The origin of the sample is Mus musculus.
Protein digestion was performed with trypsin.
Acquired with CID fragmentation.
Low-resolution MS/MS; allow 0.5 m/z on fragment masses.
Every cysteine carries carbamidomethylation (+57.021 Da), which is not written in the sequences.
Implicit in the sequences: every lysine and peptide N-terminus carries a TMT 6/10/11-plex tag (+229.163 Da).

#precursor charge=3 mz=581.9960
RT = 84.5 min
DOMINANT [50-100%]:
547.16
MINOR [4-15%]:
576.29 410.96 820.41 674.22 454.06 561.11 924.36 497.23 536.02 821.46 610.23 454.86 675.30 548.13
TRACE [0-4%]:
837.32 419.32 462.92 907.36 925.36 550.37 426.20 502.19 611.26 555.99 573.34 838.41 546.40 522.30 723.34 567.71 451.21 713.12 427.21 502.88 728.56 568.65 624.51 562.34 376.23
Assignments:
mz,ion
426.20,y3 +HNR
497.23,y4 +A
610.23,y5 +I
820.41,y7 +PI
410.96,y7++
907.36,y8 +S
561.11,b3 +SPF
674.22,b4 +I
837.32,b5 +Y
924.36,b6 +S
462.92,b6++
502.19,b7-H2O++
576.29,p-H2O+++
611.26,y5 13C
675.30,b4 13C
821.46,y7 13C
838.41,b5 13C
925.36,b6 13C
Match: SPFIYSPIIAHNR (prob. 99%)
Modified residues: only the fixed ones; Chemical formula: C79[13C]4H127N20[15N]O20; Precursor error: -0.5 ppm; Explained intensity: 40%; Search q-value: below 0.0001; Taxon: Mus musculus; Precursor neutral mass: 1742.966 Da; Residues whose order the peaks leave open: S1-F3, P7-I8, H11-R13